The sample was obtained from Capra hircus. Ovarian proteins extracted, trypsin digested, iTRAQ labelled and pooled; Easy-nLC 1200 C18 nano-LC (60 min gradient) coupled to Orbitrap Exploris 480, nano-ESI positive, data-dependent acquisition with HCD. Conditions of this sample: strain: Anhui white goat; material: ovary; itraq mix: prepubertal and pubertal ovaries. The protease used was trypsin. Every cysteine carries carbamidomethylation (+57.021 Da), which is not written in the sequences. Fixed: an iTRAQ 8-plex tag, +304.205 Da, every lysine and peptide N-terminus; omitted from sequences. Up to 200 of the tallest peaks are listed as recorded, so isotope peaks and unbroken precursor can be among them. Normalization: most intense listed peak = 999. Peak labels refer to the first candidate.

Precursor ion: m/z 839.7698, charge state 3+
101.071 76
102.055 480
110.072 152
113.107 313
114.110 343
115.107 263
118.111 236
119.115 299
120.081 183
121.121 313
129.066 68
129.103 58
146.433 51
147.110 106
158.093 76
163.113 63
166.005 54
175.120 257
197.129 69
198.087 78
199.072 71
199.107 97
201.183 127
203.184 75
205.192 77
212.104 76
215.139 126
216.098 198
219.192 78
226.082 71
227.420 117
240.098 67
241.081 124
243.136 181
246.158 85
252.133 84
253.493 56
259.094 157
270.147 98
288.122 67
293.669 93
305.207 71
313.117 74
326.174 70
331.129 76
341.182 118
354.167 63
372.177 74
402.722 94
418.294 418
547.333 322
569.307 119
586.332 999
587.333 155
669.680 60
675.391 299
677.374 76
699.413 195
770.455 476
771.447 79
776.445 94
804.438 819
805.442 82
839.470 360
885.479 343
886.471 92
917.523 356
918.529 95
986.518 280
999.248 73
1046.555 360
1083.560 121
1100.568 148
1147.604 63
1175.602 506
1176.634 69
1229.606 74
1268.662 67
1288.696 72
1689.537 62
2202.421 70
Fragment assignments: 175.120 is y1 +R, 246.158 is y2 +A, 586.332 is y6, 293.669 is y6(2+), 699.413 is y7 +L, 770.455 is y8 +A, 885.479 is y9 +D, 986.518 is y10 +T, 1100.568 is y11 +N, 1229.606 is y12 +E, 418.294 is b1 +L, 547.333 is b2 +E, 675.391 is b3 +Q, 804.438 is b4 +E, 917.523 is b5 +I, 1046.555 is b6 +E, 1175.602 is b7 +E, 1288.696 is b8 +L, 158.093 is y1-NH3, 569.307 is y6-NH3, 1083.560 is y11-NH3, 776.445 is a4, 198.087 is internal-NT-H2O, 199.107 is internal-PT, 215.139 is internal-EI-CO, 216.098 is internal-NT, 241.081 is internal-EE-H2O, 243.136 is internal-EI, 252.133 is internal-PTA-H2O, 259.094 is internal-EE, 270.147 is internal-PTA, 341.182 is internal-PTAA, 354.167 is internal-EIE-H2O, 372.177 is internal-EIE, 101.071 is Q immonium, 102.055 is E immonium, 113.107 is reporter ion, 114.110 is reporter ion, 115.107 is reporter ion, 118.111 is reporter ion, 119.115 is reporter ion, 121.121 is reporter ion, 587.333 is y6 M+1, 805.442 is b4 M+1, 918.529 is b5 M+1
Likeliest peptide: LEQEIEELENTDALPTAAAR
Chance of being right: 99%
Not ruled out: none found
PTMs: only the fixed ones
Calculated monoisotopic mass: 2516.2913 Da
Backbone bonds with an ion: 16 of 19
Organism: Capra hircus
Observed mass: 2516.288 Da
Order taken from the database: P15-A18